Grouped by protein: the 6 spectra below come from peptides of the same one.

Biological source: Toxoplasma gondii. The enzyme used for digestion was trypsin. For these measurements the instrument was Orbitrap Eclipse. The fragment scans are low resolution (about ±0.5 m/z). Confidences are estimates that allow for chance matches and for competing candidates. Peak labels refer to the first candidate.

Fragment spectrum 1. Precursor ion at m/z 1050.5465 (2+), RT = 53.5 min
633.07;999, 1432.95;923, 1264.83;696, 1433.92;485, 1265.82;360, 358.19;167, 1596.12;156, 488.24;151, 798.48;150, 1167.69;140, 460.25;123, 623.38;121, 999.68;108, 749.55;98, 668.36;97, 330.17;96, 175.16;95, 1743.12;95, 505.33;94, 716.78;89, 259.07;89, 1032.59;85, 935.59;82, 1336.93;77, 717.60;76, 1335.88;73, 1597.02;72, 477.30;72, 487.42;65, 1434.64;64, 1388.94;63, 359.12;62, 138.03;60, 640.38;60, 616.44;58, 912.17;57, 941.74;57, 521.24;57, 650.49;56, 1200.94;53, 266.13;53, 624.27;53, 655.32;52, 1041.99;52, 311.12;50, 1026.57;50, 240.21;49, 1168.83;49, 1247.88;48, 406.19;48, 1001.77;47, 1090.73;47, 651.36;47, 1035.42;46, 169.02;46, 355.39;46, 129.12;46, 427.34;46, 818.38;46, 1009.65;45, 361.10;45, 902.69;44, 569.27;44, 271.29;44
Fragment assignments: y1 175.16; y5 616.44; y8 902.69; y9 999.68; y11 1167.69; y12 1264.83; y12^2 633.07; y13 1335.88; y14 1432.95; y14^2 716.78; y15 1596.12; y15^2 798.48; y16 1743.12; b3 259.07; b4 358.19; b5 505.33; b6 668.36; y12-NH3 1247.88; b5-H2O 487.42; b5-NH3 488.24; b6-H2O 650.49; b8-H2O 818.38; a4 330.17; a5 477.30; a6 640.38; y11 13C 1168.83; y12 13C 1265.82; y14 13C 1433.92; y15 13C 1597.02
Rank 1: SGNVFYPAPPAPTGQAELKR (99%)

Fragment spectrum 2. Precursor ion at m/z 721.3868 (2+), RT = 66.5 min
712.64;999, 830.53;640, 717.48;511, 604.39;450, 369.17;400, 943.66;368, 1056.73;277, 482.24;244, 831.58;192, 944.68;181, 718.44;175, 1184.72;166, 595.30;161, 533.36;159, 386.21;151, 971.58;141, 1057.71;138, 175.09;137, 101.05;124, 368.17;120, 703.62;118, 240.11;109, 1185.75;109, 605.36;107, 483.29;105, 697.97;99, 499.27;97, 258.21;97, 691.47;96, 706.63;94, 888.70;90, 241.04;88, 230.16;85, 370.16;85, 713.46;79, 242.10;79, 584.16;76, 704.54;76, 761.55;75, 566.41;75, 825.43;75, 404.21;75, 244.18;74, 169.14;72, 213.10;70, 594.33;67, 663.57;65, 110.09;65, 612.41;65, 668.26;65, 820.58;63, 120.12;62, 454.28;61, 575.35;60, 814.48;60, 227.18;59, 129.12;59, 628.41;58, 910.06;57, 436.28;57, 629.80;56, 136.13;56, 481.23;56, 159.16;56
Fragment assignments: y1 175.09; y3 404.21; y4 533.36; y5 604.39; y6 717.48; y7 830.53; y8 943.66; y9 1056.73; y10 1184.72; b2 258.21; b3 386.21; b4 499.27; b5 612.41; b2-H2O 240.11; b3-H2O 368.17; b3-NH3 369.17; b4-H2O 481.23; b4-NH3 482.24; b5-H2O 594.33; b5-NH3 595.30; b7-H2O 820.58; a1 101.05; a2 230.16; precursor-H2O^2 712.64; b3-NH3 13C 370.16; b4-NH3 13C 483.29; y5 13C 605.36; y6 13C 718.44; y7 13C 831.58; y8 13C 944.68; y9 13C 1057.71; y10 13C 1185.75
Rank 1: QEQLLLLAENDR (99%)

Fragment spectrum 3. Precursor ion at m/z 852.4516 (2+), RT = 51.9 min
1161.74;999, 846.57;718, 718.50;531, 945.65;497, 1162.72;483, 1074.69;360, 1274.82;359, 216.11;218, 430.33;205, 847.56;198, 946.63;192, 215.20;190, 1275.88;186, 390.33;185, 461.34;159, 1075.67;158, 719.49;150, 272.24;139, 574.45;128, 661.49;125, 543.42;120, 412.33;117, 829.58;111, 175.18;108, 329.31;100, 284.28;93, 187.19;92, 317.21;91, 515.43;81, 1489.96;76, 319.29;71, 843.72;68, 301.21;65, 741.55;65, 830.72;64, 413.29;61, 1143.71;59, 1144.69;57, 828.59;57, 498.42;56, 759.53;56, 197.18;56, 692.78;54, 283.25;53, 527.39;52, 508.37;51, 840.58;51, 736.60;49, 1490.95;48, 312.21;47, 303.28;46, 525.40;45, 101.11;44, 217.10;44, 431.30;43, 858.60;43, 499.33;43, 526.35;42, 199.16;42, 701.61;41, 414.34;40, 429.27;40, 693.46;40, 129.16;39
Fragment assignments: y1 175.18; y2 303.28; y3 390.33; y4 461.34; y5 574.45; y6 661.49; y7 718.50; y8 846.57; y9 945.65; y10 1074.69; y11 1161.74; y12 1274.82; y14 1489.96; b2 215.20; b4 430.33; b5 543.42; b7 759.53; b8 858.60; y8-H2O 828.59; y8-NH3 829.58; y11-H2O 1143.71; y14-H2O^2 736.60; b2-H2O 197.18; b3-H2O 284.28; b4-H2O 412.33; b5-H2O 525.40; b7-H2O 741.55; b8-H2O 840.58; a2 187.19; a5 515.43; precursor-H2O^2 843.72; b4 13C 431.30; y7 13C 719.49; y8-NH3 13C 830.72; y8 13C 847.56; y9 13C 946.63; y10 13C 1075.67; y11 13C 1162.72; y12 13C 1275.88; y14 13C 1490.95
Rank 1: LTSQLSEVQGSLASQR (99%)

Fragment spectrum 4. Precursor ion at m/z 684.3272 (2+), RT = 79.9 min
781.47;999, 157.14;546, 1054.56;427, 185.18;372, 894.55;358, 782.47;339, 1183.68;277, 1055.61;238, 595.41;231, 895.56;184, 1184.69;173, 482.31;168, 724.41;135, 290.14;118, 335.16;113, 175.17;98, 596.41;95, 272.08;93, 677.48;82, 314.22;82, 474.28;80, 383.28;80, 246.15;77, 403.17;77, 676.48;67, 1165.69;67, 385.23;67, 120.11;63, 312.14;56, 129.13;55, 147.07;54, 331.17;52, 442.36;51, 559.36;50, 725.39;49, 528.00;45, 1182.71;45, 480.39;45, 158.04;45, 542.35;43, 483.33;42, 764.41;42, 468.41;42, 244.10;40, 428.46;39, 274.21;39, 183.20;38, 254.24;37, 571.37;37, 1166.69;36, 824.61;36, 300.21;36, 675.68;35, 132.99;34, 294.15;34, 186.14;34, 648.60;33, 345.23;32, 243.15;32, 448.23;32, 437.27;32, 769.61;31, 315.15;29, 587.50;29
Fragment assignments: y1 175.17; y2 335.16; y3 482.31; y4 595.41; y5 724.41; y6 781.47; y7 894.55; y8 1054.56; y8^2 528.00; y9 1183.68; b2 185.18; b3 314.22; b4 474.28; b5 587.50; y6-NH3 764.41; a5 559.36; a2 or y1-H2O 157.14; F immonium 120.11; y3 13C 483.33; y4 13C 596.41; y5 13C 725.39; y6 13C 782.47; y7 13C 895.56; y8 13C 1055.61; y9 13C 1184.69
Rank 1: ALEC(+57.02)LGELFC(+57.02)R (99%)

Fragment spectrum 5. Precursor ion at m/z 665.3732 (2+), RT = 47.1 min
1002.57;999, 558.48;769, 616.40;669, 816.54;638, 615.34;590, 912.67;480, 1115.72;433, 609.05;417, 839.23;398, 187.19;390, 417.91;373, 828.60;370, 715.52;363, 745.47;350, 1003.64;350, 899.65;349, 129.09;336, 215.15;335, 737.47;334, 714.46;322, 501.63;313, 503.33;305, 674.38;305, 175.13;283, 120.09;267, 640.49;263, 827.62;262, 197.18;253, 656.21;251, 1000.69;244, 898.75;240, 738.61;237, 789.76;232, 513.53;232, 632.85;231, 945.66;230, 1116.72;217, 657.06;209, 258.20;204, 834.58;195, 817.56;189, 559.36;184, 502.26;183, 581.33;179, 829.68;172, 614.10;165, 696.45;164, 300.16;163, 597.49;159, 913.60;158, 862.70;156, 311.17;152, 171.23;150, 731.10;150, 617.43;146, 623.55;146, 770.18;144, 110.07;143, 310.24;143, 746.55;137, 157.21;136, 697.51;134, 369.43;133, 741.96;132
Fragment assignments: y1 175.13; y5 674.38; y6 745.47; y7 816.54; y8 945.66; y9 1002.57; y10 1115.72; y10^2 558.48; y11^2 609.05; b2 215.15; y1-H2O 157.21; b2-H2O 197.18; b3-H2O 310.24; a2 187.19; y6 13C 746.55; y7 13C 817.56; y9 13C 1003.64; y10 13C 1116.72
Rank 1: LTLGEAAEEIKR (99%)

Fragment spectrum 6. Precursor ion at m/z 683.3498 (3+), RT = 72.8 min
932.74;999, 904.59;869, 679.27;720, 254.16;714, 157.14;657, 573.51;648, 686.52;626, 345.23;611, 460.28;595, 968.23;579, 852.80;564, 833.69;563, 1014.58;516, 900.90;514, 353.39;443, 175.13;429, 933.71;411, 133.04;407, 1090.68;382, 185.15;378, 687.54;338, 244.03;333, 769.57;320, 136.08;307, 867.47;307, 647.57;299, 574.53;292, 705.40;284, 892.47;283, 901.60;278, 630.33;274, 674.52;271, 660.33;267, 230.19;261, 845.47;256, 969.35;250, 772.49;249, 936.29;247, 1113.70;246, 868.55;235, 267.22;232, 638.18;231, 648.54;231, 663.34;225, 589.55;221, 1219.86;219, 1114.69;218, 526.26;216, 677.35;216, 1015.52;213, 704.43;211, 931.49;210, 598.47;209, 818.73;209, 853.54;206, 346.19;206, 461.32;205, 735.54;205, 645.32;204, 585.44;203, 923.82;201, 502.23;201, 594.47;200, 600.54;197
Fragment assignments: y1 175.13; y4 460.28; y5 573.51; y6 686.52; y7 833.69; y10 1090.68; y11 1219.86; y12^2 679.27; y13^2 735.54; y17^2 968.23; b2 185.15; b6-H2O 674.52; a2 or y1-H2O 157.14; y3 or b3 345.23; y15^2 or b15^2 852.80; y8 or y16^2 932.74; Y immonium 136.08; y4 13C 461.32; y5 13C 574.53; y6 13C 687.54
Rank 1: LAC(+57.02)YAIHETGVM(+15.99)LLDVAR (99%)

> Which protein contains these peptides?
Uncharacterized protein (TGME49_274160, S8F5F5).

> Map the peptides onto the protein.
LTLGEAAEEIKR (25-36), ALECLGELFCR (127-137), QEQLLLLAENDR (187-198), LTSQLSEVQGSLASQR (199-214), LACYAIHETGVMLLDVAR (281-298), SGNVFYPAPPAPTGQAELKR (414-433).

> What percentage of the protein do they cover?
The peptides cover 89 of the 525 residues, i.e. 17%.